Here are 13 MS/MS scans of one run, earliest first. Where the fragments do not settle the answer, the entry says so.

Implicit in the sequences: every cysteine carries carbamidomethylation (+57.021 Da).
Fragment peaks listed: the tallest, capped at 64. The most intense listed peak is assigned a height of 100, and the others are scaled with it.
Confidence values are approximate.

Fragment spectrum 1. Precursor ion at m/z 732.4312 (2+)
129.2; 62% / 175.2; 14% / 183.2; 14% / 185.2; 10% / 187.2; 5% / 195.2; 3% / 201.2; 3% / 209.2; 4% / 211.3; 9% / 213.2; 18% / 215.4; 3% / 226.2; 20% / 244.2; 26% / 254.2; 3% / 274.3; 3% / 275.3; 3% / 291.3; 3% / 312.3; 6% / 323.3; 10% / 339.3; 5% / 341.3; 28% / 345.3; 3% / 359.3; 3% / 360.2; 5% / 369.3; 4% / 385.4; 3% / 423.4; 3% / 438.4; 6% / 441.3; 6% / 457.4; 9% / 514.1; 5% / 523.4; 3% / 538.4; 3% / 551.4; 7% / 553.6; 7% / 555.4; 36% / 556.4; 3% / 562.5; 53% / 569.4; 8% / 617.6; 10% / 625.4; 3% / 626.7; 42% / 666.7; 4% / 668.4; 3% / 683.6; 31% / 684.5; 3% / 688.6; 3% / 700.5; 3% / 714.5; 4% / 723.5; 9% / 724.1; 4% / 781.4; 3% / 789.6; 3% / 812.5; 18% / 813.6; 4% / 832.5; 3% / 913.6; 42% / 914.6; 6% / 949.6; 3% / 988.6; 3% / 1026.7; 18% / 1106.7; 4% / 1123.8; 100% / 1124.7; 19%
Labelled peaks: {"y1": 175.2, "a2": 185.2, "b2-H2O": 195.2, "b2": 213.2, "y2": 274.3, "b3-H2O": 323.3, "b3": 341.3, "y3": 345.3, "b4": 438.4, "y4-NH3": 441.3, "y8^2": 457.4, "a5": 523.4, "y5-NH3": 538.4, "b5": 551.4, "y5": 555.4, "y5 13C": 556.4, "y10^2": 562.5, "y11-H2O^2": 617.6, "y11^2": 626.7, "y6": 683.6, "y6 13C": 684.5, "p-H2O^2": 723.5, "b7": 781.4, "y7": 812.5, "y7 13C": 813.6, "y8": 913.6, "y8 13C": 914.6, "b9-H2O": 988.6, "y9": 1026.7, "y10-NH3": 1106.7, "y10": 1123.8, "y10 13C": 1124.7}
Candidate peptides: {"PDKPITEKPLAVR": 0.99}
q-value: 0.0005
Specificity: one end was not made by the enzyme

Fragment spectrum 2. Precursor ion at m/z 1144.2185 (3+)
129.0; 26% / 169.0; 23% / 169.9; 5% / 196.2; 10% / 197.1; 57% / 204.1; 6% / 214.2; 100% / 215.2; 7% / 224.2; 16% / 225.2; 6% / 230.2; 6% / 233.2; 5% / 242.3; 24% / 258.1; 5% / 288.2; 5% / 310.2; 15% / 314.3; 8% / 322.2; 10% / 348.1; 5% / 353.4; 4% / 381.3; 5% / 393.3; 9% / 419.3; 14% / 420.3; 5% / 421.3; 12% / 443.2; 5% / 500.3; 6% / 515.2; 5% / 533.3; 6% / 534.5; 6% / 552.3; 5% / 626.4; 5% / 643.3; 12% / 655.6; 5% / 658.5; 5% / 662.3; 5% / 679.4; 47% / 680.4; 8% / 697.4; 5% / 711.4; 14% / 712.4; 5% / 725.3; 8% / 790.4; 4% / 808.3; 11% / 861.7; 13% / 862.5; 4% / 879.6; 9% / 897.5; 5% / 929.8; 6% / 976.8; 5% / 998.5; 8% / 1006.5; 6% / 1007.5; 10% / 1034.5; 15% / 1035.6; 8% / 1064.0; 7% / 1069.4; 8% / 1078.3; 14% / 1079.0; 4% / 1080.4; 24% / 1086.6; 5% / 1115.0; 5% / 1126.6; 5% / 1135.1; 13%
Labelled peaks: {"y2": 204.1, "a2": 214.2, "b2-H2O": 224.2, "b2": 242.3, "y3-H2O": 314.3, "b3-NH3": 322.2, "y4": 419.3, "b4-NH3": 421.3, "y6-NH3": 662.3, "y6": 679.4, "y6 13C": 680.4, "y7-H2O": 790.4, "y7": 808.3, "y16^2": 861.7, "y8": 879.6, "y9": 1007.5, "y20^2": 1078.3, "y10-H2O": 1126.6}
Candidate peptides: {"QIPVLASQDWHPAQHGSFASQHQAEPYSQGK via the M+1 peak": 0.90}
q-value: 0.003

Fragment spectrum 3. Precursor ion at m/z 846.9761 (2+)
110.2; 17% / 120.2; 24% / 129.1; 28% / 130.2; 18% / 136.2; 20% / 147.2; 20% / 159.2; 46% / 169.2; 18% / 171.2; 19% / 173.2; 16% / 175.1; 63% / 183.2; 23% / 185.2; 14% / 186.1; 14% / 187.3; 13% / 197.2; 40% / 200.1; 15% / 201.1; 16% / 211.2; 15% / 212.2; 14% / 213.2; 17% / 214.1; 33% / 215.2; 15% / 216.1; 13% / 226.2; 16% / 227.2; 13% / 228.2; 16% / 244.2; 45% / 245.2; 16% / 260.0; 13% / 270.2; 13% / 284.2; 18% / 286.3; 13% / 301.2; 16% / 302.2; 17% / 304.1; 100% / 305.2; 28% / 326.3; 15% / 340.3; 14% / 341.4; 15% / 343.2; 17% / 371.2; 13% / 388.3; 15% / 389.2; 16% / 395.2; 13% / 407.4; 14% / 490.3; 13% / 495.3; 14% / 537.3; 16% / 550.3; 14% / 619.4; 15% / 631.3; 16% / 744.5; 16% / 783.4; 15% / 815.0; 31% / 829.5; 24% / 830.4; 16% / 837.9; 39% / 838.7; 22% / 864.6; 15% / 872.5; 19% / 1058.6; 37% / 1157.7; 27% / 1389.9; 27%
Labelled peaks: {"y1": 175.1, "b2-NH3": 197.2, "b2": 214.1, "y2": 304.1, "b4-NH3": 407.4, "y4": 490.3, "a5": 495.3, "y5 or b6-H2O": 619.4, "y7": 829.5, "y7 13C": 830.4}
Candidate peptides: {"GRPIVNLLPLEADER via the M+1 peak": 0.60}

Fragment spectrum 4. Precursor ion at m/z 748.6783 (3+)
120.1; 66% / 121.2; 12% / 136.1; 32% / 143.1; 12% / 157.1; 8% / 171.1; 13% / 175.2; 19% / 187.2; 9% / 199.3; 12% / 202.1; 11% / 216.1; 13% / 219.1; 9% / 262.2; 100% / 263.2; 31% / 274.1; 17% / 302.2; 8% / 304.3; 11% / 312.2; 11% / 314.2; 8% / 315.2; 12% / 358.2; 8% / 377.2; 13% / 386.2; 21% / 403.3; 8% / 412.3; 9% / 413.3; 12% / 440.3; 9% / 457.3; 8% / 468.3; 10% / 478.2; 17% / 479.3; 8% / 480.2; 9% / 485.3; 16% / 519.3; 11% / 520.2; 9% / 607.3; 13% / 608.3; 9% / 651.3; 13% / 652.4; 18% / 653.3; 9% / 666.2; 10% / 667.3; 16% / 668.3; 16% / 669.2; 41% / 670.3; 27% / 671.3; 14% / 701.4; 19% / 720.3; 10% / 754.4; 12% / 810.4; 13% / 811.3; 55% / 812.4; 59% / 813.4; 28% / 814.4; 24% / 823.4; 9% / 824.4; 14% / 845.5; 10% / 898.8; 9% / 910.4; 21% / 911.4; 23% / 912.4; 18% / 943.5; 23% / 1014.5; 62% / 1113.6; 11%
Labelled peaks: {"Imm-F": 120.1, "Imm-Y": 136.1, "y1-H2O": 157.1, "a2": 171.1, "y1": 175.2, "y2": 262.2, "y5^2": 304.3, "b3": 314.2, "y3": 377.2, "b4": 413.3, "y4": 478.2, "y5": 607.3, "b7-H2O": 651.3, "b7": 669.2, "y6": 754.4, "b16-H2O^2": 810.4, "y7": 811.3, "b9": 823.4, "y8": 910.4, "y19-H2O^2": 1014.5}
Candidate peptides: {"TPDVNAAPGYSNFVGFETN(deam)SR": 0.98}
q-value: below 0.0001

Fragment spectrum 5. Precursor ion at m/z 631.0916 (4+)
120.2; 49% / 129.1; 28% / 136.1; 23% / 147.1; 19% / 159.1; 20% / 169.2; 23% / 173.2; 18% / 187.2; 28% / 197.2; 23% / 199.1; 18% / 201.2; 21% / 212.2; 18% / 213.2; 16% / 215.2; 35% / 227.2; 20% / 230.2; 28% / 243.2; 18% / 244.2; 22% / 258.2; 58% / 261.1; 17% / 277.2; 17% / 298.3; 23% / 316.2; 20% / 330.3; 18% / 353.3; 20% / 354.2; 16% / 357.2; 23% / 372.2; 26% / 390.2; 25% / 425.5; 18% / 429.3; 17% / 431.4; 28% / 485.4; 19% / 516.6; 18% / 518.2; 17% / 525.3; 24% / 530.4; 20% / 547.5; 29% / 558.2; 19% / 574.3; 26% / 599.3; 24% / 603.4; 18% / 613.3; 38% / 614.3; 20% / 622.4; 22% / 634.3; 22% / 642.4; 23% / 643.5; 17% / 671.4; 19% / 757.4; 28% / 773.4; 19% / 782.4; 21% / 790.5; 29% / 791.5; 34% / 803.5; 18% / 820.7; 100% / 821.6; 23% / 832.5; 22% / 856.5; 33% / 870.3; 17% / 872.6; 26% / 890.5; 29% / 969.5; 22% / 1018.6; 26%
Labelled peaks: {"y1-H2O": 129.1, "y1": 147.1, "Imm-W": 159.1, "y2-NH3": 227.2, "a2": 230.2, "y2": 244.2, "b2": 258.2, "b3": 357.2, "y3": 372.2, "y6": 642.4, "y7": 757.4, "b7": 782.4, "y14^2": 820.7, "y8": 856.5, "y15^2": 870.3, "y9": 969.5}
Candidate peptides: {"AWVPVTQVPNCWLLVDGVNKPK via the M+1 peak": 0.99}
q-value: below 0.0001

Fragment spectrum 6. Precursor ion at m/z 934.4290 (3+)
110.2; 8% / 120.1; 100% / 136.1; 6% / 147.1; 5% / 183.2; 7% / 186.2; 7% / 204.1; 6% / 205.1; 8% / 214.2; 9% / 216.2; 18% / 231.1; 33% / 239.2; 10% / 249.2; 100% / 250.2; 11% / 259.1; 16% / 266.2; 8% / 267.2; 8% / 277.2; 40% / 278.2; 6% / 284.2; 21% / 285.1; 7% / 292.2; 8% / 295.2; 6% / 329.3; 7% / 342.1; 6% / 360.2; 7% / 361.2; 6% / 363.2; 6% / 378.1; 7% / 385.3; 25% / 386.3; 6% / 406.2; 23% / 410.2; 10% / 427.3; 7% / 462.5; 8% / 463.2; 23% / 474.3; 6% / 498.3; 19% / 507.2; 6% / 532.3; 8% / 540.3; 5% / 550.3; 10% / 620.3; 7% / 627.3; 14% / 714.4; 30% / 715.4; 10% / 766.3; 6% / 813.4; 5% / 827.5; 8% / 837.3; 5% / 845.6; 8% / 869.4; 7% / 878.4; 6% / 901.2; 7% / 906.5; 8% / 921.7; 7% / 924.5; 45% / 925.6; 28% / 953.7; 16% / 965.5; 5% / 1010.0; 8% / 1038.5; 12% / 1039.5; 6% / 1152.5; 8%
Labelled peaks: {"Imm-H": 110.2, "Imm-F": 120.1, "y1": 147.1, "a2": 249.2, "b2-H2O": 259.1, "y2-H2O": 266.2, "b2": 277.2, "y2": 284.2, "y3": 385.3, "y3 13C": 386.3, "b3-H2O": 406.2, "b4-H2O": 463.2, "y4": 498.3, "a5": 540.3, "b5-H2O": 550.3, "y5": 627.3, "y6": 714.4, "y6 13C": 715.4, "b7-NH3": 766.3, "y7": 827.5, "y14^2": 845.6, "b8-H2O": 878.4, "y8-H2O": 906.5, "y8": 924.5, "y8 13C": 925.6, "y16^2": 953.7, "b9-H2O": 965.5, "y17^2": 1010.0, "y9": 1038.5, "y9 13C": 1039.5}
Candidate peptides: {"EFFGSSQLSQ(deam)FM(ox)DQNNPLSEITHK": 0.40, "EFFGSSQLSQFM(ox)DQ(deam)NNPLSEITHK": 0.30, "EFFGSSQLSQFM(ox)DQN(deam)NPLSEITHK": 0.15, "EFFGSSQLSQFM(ox)DQNN(deam)PLSEITHK": 0.10}
The peaks do not settle the modification site.

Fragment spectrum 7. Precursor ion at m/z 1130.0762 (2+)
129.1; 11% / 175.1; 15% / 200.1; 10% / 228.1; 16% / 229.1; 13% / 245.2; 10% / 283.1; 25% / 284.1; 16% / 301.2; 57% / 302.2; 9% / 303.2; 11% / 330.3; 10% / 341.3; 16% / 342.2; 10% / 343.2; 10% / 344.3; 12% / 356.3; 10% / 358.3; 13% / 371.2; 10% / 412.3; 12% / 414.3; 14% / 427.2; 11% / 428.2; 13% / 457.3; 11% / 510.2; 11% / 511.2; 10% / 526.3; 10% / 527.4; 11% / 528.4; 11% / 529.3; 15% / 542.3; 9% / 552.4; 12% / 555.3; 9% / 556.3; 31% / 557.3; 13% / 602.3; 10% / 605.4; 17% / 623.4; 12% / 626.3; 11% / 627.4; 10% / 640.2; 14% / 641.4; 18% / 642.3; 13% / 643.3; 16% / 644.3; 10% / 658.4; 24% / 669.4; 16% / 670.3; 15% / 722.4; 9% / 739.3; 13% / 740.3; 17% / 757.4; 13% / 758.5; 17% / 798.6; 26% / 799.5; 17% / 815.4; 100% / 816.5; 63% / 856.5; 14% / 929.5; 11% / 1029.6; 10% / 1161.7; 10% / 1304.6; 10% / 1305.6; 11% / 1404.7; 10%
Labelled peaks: -
Candidate peptides: unknown

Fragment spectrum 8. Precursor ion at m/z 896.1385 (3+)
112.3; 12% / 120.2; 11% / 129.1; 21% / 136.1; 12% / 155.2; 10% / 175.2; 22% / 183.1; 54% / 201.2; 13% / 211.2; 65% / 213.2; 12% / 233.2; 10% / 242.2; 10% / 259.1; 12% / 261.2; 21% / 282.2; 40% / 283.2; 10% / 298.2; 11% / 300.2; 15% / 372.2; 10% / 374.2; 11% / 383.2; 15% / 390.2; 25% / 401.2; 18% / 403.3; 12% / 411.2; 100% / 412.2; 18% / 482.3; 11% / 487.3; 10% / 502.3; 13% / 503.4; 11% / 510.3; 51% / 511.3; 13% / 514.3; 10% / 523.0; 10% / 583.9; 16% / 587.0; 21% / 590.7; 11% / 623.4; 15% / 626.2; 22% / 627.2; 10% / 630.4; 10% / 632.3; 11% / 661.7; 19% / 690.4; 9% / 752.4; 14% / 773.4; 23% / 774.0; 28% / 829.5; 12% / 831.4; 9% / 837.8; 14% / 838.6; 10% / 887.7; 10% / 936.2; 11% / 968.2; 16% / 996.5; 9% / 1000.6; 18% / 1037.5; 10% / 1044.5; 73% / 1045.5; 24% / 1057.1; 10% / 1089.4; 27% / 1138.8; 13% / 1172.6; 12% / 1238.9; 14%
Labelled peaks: {"Imm-Y": 136.1, "y1": 175.2, "a2": 183.1, "b2": 211.2, "b3": 282.2, "a4": 383.2, "y3": 403.3, "b4": 411.2, "b4 13C": 412.2, "a5": 482.3, "b5": 510.3, "b5 13C": 511.3, "y4-H2O": 514.3, "y10^2": 523.0, "y11^2": 587.0, "b6": 623.4, "y6": 690.4, "b7": 752.4, "y14^2 or y7-H2O": 773.4, "y15^2": 837.8, "y17^2": 968.2, "y10": 1044.5, "y10 13C": 1045.5, "y19^2": 1089.4, "y20^2": 1138.8, "y11": 1172.6, "y22^2": 1238.9}
Candidate peptides: {"(+26)-LAAEVLEM(ox)IEPYIKPGVTTGELDR": 0.90}
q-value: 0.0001

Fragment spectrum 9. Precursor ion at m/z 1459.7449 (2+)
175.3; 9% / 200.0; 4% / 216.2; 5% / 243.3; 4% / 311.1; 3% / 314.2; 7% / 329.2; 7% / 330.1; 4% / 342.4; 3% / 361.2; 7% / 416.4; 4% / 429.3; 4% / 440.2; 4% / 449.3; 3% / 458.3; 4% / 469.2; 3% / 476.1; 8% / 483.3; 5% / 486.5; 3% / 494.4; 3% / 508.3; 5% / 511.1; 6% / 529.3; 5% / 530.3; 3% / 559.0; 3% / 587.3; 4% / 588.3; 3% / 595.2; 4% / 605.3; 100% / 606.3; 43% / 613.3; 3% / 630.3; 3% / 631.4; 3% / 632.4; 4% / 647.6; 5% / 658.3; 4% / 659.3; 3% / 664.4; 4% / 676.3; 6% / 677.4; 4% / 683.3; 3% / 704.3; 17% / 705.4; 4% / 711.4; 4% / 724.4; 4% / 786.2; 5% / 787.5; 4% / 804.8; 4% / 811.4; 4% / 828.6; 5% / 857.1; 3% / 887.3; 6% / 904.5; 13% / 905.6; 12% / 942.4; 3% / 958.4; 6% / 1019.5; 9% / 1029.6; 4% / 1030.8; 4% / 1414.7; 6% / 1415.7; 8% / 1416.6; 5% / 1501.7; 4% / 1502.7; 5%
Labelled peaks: {"y1": 175.3, "b2": 216.2, "b3": 329.2, "y2": 361.2, "b4-H2O": 440.2, "b4": 458.3, "y3": 508.3, "b5": 529.3, "y4-H2O": 587.3, "y4": 605.3, "y4 13C": 606.3, "b6-H2O": 658.3, "b6": 676.3, "y5": 704.3, "y5 13C": 705.4, "b7-NH3": 787.5, "y7": 904.5, "y8": 1019.5, "b10-H2O": 1029.6, "y12": 1414.7}
Candidate peptides: {"SQLEAFQTAAQQISPQGLDSLVPFWR via the M+1 peak": 0.99}
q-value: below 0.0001

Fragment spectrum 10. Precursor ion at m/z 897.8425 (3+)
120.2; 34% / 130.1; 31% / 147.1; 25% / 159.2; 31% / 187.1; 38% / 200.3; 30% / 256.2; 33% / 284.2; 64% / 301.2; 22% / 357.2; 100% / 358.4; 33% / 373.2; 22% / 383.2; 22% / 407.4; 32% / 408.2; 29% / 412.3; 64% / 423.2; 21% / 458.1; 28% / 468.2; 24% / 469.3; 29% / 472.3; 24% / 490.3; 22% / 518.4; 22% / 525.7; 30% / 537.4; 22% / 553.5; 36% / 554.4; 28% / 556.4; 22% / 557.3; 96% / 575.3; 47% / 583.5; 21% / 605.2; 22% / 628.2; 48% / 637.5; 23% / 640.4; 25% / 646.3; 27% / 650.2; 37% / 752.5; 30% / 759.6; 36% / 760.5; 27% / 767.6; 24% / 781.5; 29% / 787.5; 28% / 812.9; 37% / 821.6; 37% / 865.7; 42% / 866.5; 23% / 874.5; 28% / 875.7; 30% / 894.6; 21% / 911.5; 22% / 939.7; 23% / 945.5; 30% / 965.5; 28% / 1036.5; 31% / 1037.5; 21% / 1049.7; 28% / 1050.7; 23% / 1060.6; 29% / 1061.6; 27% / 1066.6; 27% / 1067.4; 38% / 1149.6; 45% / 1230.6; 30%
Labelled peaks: {"Imm-F": 120.2, "y1": 147.1, "Imm-W": 159.2, "a3": 256.2, "b3": 284.2, "y3": 357.2, "y5": 553.5, "y6": 640.4, "b8": 752.5, "b15^2": 759.6, "y7": 787.5, "b9": 865.7, "b9 13C": 866.5, "y8": 874.5, "y9": 945.5, "b11": 1049.7, "b11 13C": 1050.7}
Candidate peptides: {"LLGPNSLGLLAPWQGLNASFSPVPIK via the M+2 peak": 0.55, "LLGPNSLGLLAPWQGLN(deam)ASFSPVPIK via the M+1 peak": 0.35}
A deamidated peptide is hard to tell from a heavier isotope of the unmodified one.

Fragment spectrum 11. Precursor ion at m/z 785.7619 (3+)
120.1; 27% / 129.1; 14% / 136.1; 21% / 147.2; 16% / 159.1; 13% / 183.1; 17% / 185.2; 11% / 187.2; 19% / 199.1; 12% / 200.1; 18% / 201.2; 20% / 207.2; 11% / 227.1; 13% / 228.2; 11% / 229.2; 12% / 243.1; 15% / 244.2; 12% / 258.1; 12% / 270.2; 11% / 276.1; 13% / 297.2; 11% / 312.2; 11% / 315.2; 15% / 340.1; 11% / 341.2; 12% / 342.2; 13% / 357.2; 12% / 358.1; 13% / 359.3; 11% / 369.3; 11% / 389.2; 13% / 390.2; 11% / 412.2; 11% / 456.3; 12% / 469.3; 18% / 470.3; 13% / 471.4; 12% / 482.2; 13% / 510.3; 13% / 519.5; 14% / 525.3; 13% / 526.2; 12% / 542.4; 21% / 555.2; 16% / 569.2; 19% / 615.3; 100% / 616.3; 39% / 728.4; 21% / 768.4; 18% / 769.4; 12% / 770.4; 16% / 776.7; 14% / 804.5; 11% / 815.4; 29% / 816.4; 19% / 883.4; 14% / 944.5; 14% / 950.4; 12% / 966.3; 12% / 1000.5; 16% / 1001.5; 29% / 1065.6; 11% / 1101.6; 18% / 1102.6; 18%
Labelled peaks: {"b2 or y1-H2O": 129.1, "y1": 147.2, "a3": 200.1, "y2": 276.1, "b4": 315.2, "y3": 389.2, "b5-NH3": 412.2, "b6-NH3": 525.3, "b6 or b11^2": 542.4, "y5": 615.3, "y5 13C": 616.3, "y6": 728.4, "b8": 770.4, "y7": 815.4, "y7 13C": 816.4, "b9": 883.4, "y8": 944.5, "y9": 1001.5, "b11-H2O": 1065.6, "y10": 1102.6}
Candidate peptides: {"AGVSNLLDILSAVTGQ(deam)SIPELEK": 0.60, "AGVSNLLDILSAVTGQSIPELEK via the M+1 peak": 0.35}
A deamidated peptide is hard to tell from a heavier isotope of the unmodified one.

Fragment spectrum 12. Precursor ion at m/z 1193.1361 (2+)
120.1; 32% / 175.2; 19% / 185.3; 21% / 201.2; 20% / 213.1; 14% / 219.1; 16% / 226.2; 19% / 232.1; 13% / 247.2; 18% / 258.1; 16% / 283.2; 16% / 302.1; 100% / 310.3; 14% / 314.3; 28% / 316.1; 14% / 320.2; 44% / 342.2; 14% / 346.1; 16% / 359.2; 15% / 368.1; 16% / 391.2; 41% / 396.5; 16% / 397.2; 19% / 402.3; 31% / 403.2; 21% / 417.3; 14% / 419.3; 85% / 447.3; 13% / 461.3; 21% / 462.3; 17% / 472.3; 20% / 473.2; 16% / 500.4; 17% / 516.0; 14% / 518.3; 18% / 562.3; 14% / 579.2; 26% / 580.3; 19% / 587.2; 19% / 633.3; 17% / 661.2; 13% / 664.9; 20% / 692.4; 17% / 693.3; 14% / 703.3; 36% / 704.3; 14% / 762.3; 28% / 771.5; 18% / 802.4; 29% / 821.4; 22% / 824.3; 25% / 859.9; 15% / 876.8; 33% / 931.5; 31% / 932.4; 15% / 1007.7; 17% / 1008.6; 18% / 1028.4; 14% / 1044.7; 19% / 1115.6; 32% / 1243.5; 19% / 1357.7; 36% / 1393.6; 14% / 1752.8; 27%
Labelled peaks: {"Imm-F": 120.1, "y1": 175.2, "y2": 232.1, "b3-H2O": 302.1, "b3": 320.2, "a4": 391.2, "y4": 402.3, "b4": 419.3, "b5-H2O": 500.4, "b5": 518.3, "b6": 633.3, "y7": 703.3, "y7 13C": 704.3, "y8": 802.4, "y17^2": 876.8, "y9": 931.5, "y9 13C": 932.4, "b10": 1028.4, "y10": 1044.7, "y11": 1115.6, "y13": 1357.7, "y17": 1752.8}
Candidate peptides: {"ATFVVDPQGIIQ(deam)AIEVTAEGIGR": 0.40}

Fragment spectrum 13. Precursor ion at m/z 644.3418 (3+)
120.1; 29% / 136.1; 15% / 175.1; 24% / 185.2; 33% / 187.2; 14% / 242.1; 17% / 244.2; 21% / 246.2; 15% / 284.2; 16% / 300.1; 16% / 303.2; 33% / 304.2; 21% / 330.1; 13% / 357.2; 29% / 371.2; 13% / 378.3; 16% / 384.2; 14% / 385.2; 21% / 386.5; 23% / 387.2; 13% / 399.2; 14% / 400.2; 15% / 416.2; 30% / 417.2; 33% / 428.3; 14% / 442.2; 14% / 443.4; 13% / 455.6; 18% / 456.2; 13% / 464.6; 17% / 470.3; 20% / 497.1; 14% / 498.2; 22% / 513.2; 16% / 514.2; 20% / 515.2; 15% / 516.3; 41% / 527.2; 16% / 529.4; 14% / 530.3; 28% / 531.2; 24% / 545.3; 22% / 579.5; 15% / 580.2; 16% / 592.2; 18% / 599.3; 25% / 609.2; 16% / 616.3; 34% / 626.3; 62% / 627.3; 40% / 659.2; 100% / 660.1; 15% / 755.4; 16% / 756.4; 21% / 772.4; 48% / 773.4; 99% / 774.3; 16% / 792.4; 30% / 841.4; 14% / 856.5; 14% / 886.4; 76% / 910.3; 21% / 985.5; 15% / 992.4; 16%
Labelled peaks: {"Imm-F": 120.1, "y1": 175.1, "b2": 303.2, "y3-H2O": 399.2, "y3-NH3": 400.2, "b3": 416.2, "y3": 417.2, "b4-NH3": 513.2, "b9-H2O^2": 514.2, "y4": 516.3, "b4": 530.3, "y10^2 or b10^2": 580.2, "b5": 659.2, "b5 13C": 660.1, "y6-H2O or b6-NH3": 755.4, "y6-NH3": 756.4, "b6": 772.4, "y6": 773.4, "y6 13C": 774.3, "b7-H2O": 841.4, "y7": 886.4, "y8": 985.5}
Candidate peptides: {"(+26)-FEINELSSVIQEVLER": 0.85}
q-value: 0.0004

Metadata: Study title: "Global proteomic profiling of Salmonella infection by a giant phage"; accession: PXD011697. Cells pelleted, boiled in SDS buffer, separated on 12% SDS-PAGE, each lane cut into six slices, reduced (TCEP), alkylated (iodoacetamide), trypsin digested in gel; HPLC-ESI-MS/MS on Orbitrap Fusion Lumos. The sample: organism: Salmonella enterica serovar Typhimurium; material: cells; medium: M9CA medium with glucose. The digesting enzyme was trypsin. These spectra were measured on Orbitrap Fusion Lumos. Low-resolution MS/MS; allow 0.5 m/z on fragment masses.